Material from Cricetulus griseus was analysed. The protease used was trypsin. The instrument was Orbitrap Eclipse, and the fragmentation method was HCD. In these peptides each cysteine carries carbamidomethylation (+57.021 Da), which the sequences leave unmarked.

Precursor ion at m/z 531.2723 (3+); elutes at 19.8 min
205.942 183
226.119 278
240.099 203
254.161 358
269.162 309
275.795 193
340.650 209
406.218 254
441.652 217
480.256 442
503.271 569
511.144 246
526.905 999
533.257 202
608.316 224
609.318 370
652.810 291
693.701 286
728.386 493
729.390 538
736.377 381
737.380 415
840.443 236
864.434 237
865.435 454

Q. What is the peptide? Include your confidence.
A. RPPEQQQPQPHHI
Confidence: near certain

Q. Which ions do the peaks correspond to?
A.
| m/z | ion |
|---|---|
| 269.16 | y2 +HI |
| 406.22 | y3 +H |
| 503.27 | y4 +P |
| 728.39 | y6 +PQ |
| 254.16 | b2 +RP |
| 480.26 | b4 +PE |
| 608.32 | b5 +Q |
| 736.38 | b6 +Q |
| 864.43 | b7 +Q |

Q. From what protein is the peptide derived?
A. LIM and SH3 domain protein 1 (Lasp1, A0A3L7HCL7), residues 154 to 166 (shared; other genes: 1).

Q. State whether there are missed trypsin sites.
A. None were missed.

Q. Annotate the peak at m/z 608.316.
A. Peak m/z 608.316 -> b5: the first 5 residues (RPPEQ), charge 1+.